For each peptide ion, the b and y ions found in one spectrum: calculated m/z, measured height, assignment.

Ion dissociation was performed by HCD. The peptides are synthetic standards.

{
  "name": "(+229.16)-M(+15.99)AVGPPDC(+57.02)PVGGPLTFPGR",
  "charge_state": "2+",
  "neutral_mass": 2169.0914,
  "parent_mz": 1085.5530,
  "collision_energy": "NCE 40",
  "data": {"175.119": [32, "y1"], "232.140": [3, "y2"], "329.193": [34, "y3"], "377.206": [30, "b1"], "448.243": [24, "b2"], "476.262": [22, "y4"], "547.311": [11, "b3"], "577.309": [11, "y5"], "604.333": [19, "b4"], "783.890": [5, "y15++"], "787.446": [15, "y7"], "844.468": [12, "y8"], "901.489": [23, "y9"], "913.465": [4, "b7"], "1000.557": [6, "y10"], "1073.496": [8, "b8"], "1097.610": [40, "y11"], "1257.641": [100, "y12"], "1372.668": [9, "y13"], "1469.721": [18, "y14"], "1566.773": [18, "y15"], "1623.795": [31, "y16"], "1722.863": [5, "y17"], "1793.900": [10, "y18"]}
}

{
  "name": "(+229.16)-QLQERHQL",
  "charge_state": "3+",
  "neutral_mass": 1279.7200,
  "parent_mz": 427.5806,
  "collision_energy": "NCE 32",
  "data": {"132.102": [11, "y1"], "260.160": [3, "y2"], "277.164": [2, "y4++"], "358.229": [56, "b1"], "397.219": [5, "y3"], "442.761": [100, "b5++"], "471.313": [23, "b2"], "511.291": [84, "b6++"], "553.320": [8, "y4"], "575.320": [21, "b7++"], "599.371": [10, "b3"], "682.363": [10, "y5"], "728.414": [8, "b4"], "810.422": [4, "y6"], "884.515": [9, "b5"], "923.506": [2, "y7"]}
}

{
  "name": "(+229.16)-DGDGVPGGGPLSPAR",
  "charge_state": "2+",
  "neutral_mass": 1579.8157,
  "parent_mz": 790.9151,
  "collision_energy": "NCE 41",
  "data": {"175.119": [36, "y1"], "246.156": [1, "y2"], "343.209": [20, "y3"], "345.197": [36, "b1"], "402.219": [10, "b2"], "430.241": [13, "y4"], "454.751": [1, "y10++"], "517.246": [100, "b3"], "543.325": [1, "y5"], "574.267": [83, "b4"], "640.378": [8, "y6"], "673.335": [88, "b5"], "697.399": [8, "y7"], "754.421": [6, "y8"], "770.388": [1, "b6"], "811.442": [11, "y9"], "827.410": [5, "b7"], "884.431": [7, "b8"], "908.495": [91, "y10"], "941.453": [34, "b9"], "1007.563": [6, "y11"], "1038.505": [2, "b10"], "1064.585": [94, "y12"], "1151.589": [4, "b11"], "1179.612": [3, "y13"], "1236.633": [38, "y14"], "1238.621": [3, "b12"], "1406.711": [6, "b14"]}
}

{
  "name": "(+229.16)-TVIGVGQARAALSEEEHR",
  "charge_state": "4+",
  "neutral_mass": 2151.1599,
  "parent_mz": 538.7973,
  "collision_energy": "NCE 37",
  "data": {"156.593": [5, "y2++"], "175.119": [38, "y1"], "285.635": [2, "y4++"], "312.178": [38, "y2"], "331.218": [22, "b1"], "350.156": [2, "y5++"], "393.672": [7, "y6++"], "430.286": [86, "b2"], "441.220": [20, "y3"], "450.215": [1, "y7++"], "485.243": [3, "y13+++"], "543.370": [21, "b3"], "556.343": [7, "b9++"], "570.263": [35, "y4"], "591.861": [14, "b10++"], "600.392": [100, "b4"], "627.380": [55, "b11++"], "634.821": [11, "y11++"], "683.922": [28, "b12++"], "698.850": [13, "y12++"], "699.306": [19, "y5"], "699.460": [8, "b5"], "727.361": [79, "y13++"], "756.482": [4, "b6"], "776.895": [10, "y14++"], "786.338": [30, "y6"], "791.959": [17, "b14++"], "805.406": [49, "y15++"], "856.481": [7, "b15++"], "861.948": [3, "y16++"], "899.422": [4, "y7"], "921.002": [4, "b16++"], "970.459": [3, "y8"], "1041.496": [4, "y9"]}
}

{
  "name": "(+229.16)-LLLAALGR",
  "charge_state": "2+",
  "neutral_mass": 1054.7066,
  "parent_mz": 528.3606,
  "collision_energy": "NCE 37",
  "data": {"175.119": [52, "y1"], "232.140": [7, "y2"], "343.254": [56, "b1"], "345.224": [6, "y3"], "416.262": [10, "y4"], "456.338": [43, "b2"], "487.299": [22, "y5"], "569.422": [42, "b3"], "600.383": [33, "y6"], "640.460": [70, "b4"], "711.497": [100, "b5"], "713.467": [66, "y7"], "824.581": [23, "b6"], "881.602": [18, "b7"]}
}

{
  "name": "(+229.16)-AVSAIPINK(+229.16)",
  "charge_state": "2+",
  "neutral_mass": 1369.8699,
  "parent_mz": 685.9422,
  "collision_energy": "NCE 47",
  "data": {"301.207": [83, "b1"], "376.276": [24, "y1"], "400.276": [43, "b2"], "486.308": [4, "y7++"], "487.308": [100, "b3"], "490.319": [35, "y2"], "558.345": [88, "b4"], "603.403": [8, "y3"], "671.429": [20, "b5"], "700.456": [46, "y4"], "813.540": [3, "y5"], "884.577": [1, "y6"]}
}